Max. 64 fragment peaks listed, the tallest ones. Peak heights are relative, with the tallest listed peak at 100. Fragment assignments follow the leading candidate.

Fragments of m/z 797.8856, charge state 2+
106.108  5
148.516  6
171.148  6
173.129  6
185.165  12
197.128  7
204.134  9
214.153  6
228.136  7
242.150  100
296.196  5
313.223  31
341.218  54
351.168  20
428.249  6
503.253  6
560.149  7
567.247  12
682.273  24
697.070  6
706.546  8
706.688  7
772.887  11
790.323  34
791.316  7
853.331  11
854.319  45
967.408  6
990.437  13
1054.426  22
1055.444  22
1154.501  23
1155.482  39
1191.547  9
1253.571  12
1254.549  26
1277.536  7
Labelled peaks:
- 204.134: y2
- 351.168: y3
- 567.247: y5
- 682.273: y6
- 854.319: y8
- 967.408: y9
- 1054.426: y10
- 1155.482: y11
- 1254.549: y12
- 242.150: b3
- 341.218: b4
- 790.323: y8-CH4SO
- 990.437: y10-CH4SO
- 214.153: a3
- 313.223: a4
Candidate: GALVVTSIGDN(+0.98)SEM(+15.99)GK - 99%
Modified residues: deamidation on N11 and oxidation on M14 | Error: +0.7 ppm | Bond coverage: 10 of 15 | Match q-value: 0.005 | Precursor neutral mass: 1593.757 Da | Order not shown by the fragments: G1-L3, G9-D10, S12-E13, G15-K16

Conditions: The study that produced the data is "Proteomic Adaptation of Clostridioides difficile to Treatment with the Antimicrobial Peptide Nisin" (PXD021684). organism=Clostridioides difficile 630. Recorded for this sample: strain: 630Δerm; genotype: wild type; material: cells; medium: brain heart infusion; treatment: none (control, before nisin); time: 0 min; extract: membrane fraction; method: Q Exactive, top10 DDA. Digestion enzyme: trypsin. Fragmentation technique: HCD.